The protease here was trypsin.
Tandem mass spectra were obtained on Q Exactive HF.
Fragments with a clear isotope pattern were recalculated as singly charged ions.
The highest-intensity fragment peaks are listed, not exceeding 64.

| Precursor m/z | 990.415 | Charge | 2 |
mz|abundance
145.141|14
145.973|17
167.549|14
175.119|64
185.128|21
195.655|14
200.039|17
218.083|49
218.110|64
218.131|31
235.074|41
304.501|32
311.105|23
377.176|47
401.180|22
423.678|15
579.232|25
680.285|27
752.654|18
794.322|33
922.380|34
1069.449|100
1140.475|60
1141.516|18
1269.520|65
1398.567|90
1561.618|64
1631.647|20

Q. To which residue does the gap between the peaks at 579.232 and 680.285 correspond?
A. Delta = 101.053; match: threonine (T) (residue mass 101.048).

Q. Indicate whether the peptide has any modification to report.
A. Yes, the peptide is modified: oxidation on M4.

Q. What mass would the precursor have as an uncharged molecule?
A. Neutral mass: 1978.815 Da; formula: (m/z − 1.00728) × 2.

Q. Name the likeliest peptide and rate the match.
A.
- ALSM[Oxidation]YEEAFQNTSDSDR, 99%

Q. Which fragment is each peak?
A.
* 1069.449 = y9
* 1398.567 = y12
* 1269.520 = y11
* 175.119 = y1
* 1561.618 = y13
* 1140.475 = y10
* 377.176 = y3
* 235.074 = int SM[Oxidation]
* 922.380 = y8
* 794.322 = y7
* 680.285 = y6
* 579.232 = y5
* 311.105 = int M[Oxidation]Y
* 401.180 = b4-18
* 185.128 = b2

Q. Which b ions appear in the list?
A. b2.

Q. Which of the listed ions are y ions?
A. y1, y3, y5, y6, y7, y8, y9, y10, y11, y12 and y13.